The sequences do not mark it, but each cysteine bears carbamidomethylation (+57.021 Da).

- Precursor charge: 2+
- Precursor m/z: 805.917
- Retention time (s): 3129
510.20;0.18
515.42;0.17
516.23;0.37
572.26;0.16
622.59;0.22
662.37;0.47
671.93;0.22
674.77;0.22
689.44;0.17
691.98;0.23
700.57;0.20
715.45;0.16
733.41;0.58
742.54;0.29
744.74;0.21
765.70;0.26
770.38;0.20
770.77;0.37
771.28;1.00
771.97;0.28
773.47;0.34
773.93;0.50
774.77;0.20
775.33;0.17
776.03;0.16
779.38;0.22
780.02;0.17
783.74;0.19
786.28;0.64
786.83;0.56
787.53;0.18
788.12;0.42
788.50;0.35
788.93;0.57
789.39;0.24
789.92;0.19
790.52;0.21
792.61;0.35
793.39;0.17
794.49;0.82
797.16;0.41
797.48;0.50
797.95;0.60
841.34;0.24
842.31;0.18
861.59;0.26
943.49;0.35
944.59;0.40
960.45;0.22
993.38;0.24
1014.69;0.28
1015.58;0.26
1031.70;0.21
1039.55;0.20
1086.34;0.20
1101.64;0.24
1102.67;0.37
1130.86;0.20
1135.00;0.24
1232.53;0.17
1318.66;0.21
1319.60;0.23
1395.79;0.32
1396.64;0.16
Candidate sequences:
* SKYMSAGEIENILR [0.90]
Modified residues: none | Explained intensity: 14% | Cleavages seen: 7 of 13 | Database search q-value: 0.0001 | Order taken from the database: S1-K2, G7-E10, N11-I12, L13-R14
Peak annotations: 515.42 is y4; 943.49 is y8; 1014.69 is y9; 1101.64 is y10; 1232.53 is y11; 1395.79 is y12; 510.20 is b4; 662.37 is b12 2+; 797.16 is precursor-H2O 2+; 1396.64 is y12 13C

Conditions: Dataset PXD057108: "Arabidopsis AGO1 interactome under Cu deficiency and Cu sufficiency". Taxonomy: Arabidopsis thaliana. The study searches for proteins interacting with ARGONAUTE 1 (AGO1) in Arabidopsis seedlings grown under copper deficiency or copper sufficiency. Twin-Strep-tagged AGO1 complexes from independent transgenic lines were affinity purified and identified by tandem MS, with a TST-GFP line as a control for nonspecific binding. Enzymatic digestion was performed using trypsin. Mass spectrometer: Orbitrap Fusion. Fragmentation method: CID. Fragment masses are of low resolution, good to about 0.5 m/z.